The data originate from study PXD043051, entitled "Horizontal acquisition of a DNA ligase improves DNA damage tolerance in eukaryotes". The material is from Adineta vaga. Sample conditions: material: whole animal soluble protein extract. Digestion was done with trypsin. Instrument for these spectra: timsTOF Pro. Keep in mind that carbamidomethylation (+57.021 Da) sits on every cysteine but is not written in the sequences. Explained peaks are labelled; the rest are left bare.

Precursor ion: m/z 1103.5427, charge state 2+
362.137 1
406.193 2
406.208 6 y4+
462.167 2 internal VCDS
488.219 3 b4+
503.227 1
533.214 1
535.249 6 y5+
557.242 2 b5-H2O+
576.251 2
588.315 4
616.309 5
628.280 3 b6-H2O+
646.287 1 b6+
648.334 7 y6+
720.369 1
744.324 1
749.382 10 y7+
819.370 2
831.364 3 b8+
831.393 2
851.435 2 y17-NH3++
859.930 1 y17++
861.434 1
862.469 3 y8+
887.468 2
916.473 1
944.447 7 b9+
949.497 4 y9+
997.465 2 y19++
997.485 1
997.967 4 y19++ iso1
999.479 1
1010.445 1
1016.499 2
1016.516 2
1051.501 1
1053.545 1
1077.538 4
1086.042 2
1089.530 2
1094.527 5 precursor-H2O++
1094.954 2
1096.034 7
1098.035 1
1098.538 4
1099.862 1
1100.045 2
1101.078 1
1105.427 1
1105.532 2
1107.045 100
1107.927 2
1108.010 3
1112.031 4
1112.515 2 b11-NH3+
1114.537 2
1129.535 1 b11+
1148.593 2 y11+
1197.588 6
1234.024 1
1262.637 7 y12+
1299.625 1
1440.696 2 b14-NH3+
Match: IVCDSAGQLNAQSITLEGSSR
Estimated probability: 0.99
Molecular formula: C89H152N28O35S | Monoisotopic mass: 2205.0696 Da | Precursor error: +0.6 ppm | Backbone bonds with an ion: 13 of 20 | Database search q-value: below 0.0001